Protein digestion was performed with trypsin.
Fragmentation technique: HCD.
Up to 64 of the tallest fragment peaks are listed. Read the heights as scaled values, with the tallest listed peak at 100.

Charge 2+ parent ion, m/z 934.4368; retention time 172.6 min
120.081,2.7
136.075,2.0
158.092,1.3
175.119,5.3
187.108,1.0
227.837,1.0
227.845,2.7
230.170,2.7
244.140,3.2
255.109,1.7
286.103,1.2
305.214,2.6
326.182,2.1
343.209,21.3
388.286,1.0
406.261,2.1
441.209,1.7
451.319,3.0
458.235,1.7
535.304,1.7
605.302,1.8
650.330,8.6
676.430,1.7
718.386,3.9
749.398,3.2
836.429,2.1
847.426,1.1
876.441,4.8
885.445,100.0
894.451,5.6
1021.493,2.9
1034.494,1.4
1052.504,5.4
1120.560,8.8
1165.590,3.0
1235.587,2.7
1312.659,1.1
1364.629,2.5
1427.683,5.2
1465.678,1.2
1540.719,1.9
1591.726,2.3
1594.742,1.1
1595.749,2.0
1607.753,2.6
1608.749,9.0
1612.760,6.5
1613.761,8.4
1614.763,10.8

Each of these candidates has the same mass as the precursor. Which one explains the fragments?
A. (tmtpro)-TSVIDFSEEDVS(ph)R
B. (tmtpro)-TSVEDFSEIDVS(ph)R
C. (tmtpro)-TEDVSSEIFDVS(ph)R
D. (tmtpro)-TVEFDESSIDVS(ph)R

C

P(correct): 0.99
Peak assignments:
ion	m/z
precursor-H3PO4 2+	885.445
y3-H3PO4	343.209
y10-H3PO4	1120.560
b3	650.330
b7	1052.504
y1	175.119
b10	1427.683
y6-H3PO4	718.386
b4	749.398
y2-H3PO4	244.140
b8	1165.590
y9-H3PO4	1021.493
y11-H3PO4	1235.587
Imm-F	120.081
cleaved tag	305.214
y12-H3PO4	1364.629
b1	406.261
b5	836.429
y5-H3PO4	605.302
y4-H3PO4	458.235
b2	535.304
b7-H2O	1034.494
y1-NH3	158.092
b9	1312.659
y7-H3PO4	847.426
VS internal	187.108